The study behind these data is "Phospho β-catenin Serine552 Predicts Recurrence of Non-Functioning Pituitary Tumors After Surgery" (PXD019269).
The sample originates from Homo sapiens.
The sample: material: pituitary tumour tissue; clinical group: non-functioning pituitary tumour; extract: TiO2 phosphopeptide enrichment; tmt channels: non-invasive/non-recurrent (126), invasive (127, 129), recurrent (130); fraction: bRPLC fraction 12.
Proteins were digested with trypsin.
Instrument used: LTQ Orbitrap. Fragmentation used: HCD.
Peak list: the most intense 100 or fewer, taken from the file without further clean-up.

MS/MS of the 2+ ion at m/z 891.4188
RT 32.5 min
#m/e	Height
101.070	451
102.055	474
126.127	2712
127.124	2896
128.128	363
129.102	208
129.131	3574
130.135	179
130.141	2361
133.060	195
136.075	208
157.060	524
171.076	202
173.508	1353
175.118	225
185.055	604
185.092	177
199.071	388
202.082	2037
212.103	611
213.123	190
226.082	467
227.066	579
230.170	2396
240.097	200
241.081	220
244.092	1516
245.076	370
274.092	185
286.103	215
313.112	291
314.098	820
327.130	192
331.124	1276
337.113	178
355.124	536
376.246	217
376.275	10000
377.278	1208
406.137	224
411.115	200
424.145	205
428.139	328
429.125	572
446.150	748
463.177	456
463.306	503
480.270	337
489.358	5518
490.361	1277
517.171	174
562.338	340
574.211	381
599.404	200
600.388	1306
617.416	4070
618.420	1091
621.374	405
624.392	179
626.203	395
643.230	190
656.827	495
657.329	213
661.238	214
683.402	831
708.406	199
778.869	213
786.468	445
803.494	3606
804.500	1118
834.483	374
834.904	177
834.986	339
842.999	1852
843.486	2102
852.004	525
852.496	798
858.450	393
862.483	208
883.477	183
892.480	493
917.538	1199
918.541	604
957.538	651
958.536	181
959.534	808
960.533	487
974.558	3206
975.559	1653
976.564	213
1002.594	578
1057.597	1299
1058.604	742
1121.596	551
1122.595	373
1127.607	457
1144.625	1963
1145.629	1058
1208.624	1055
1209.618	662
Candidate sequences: {"SNEDQSM(+15.99)GNWQIK(+229.16)": "high, 99%"}
Calculated mass: 1780.8253 Da | Mass error: -1.3 ppm | Share of listed intensity explained: 77% | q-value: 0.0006 | Source protein: Prelamin-A/C (LMNA, P02545) | Residues the ladder does not order: S1-N2
Matched peaks:
101.070	imm Q
102.055	imm E
126.127	reporter ion
127.124	reporter ion
128.128	reporter ion
129.131	reporter ion
130.135	reporter ion
130.141	reporter ion
185.055	b(2)-NH3
202.082	b(2)
226.082	internal NE-H2O
227.066	internal ED-H2O
230.170	whole tag
244.092	internal NE
245.076	internal ED
313.112	b(3)-H2O
314.098	b(3)-NH3
331.124	b(3)
376.275	y(1)
377.278	y(1) M+1
406.137	internal SM(+15.99)GN
428.139	b(4)-H2O
429.125	b(4)-NH3
446.150	b(4)
489.358	y(2)
490.361	y(2) M+1
574.211	b(5)
599.404	y(3)-H2O
600.388	y(3)-NH3
617.416	y(3)
618.420	y(3) M+1
643.230	b(6)-H2O
661.238	b(6)
786.468	y(4)-NH3
803.494	y(4)
804.500	y(4) M+1
917.538	y(5)
918.541	y(5) M+1
957.538	y(6)-NH3
958.536	y(6)-NH3 M+1
974.558	y(6)
975.559	y(6) M+1
976.564	y(6) M+2
1057.597	y(7)-CH4SO
1058.604	y(7)-CH4SO M+1
1121.596	y(7)
1122.595	y(7) M+1
1144.625	y(8)-CH4SO
1145.629	y(8)-CH4SO M+1
1208.624	y(8)
1209.618	y(8) M+1